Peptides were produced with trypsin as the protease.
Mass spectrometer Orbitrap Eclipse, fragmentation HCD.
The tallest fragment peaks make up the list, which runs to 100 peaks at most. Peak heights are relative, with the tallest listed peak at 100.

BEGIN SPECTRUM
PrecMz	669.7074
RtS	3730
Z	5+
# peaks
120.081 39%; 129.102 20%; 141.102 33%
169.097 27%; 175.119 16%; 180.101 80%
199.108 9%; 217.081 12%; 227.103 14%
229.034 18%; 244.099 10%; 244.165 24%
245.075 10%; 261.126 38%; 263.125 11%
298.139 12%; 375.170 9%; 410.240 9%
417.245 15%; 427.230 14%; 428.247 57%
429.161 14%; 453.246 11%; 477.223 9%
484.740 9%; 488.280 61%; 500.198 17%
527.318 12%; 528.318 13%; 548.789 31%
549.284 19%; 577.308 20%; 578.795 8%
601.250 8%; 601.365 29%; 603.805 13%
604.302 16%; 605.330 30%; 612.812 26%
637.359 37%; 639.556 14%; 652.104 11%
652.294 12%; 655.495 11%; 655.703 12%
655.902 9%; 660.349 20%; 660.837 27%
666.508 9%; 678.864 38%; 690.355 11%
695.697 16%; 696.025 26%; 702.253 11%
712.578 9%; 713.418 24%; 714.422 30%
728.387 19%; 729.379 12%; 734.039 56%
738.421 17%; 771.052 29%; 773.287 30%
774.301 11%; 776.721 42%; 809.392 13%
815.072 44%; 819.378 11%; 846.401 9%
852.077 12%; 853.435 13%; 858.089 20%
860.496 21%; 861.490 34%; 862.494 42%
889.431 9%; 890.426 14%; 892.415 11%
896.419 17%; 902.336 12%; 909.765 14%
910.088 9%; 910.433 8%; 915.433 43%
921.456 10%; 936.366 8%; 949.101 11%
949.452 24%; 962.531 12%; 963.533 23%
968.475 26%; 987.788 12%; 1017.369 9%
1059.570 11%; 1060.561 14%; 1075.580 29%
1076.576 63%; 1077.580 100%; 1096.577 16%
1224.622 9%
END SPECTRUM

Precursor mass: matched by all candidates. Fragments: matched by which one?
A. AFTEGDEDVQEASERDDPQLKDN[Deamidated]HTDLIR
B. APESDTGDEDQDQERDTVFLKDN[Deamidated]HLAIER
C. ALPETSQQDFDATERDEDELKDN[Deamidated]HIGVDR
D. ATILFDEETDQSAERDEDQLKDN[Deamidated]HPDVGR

B; APESDTGDEDQDQERDTVFLKDN[Deamidated]HLAIER. Matched b and y ions stand at 1 for A, 28 for B, 1 for C and 1 for D.

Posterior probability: 0.98
Ion assignments: 175.119 = y1 | 417.245 = y3 | 488.280 = y4 | 601.365 = y5 | 738.421 = y6 | 427.230 = y7++ | 968.475 = y8 | 484.740 = y8++ | 1096.577 = y9 | 548.789 = y9++ | 605.330 = y10++ | 678.864 = y11++ | 728.387 = y12++ | 695.697 = y17+++ | 734.039 = y18+++ | 776.721 = y19+++ | 815.072 = y20+++ | 858.089 = y21+++ | 896.419 = y22+++ | 915.433 = y23+++ | 949.101 = y24+++ | 169.097 = b2 | 298.139 = b3 | 500.198 = b5 | 601.250 = b6 | 773.287 = b8 | 902.336 = b9 | 1017.369 = b10 | 936.366 = b17-H2O++ | 141.102 = a2 | 429.161 = internal PESD | 120.081 = Imm-F | 696.025 = y17+++ isotope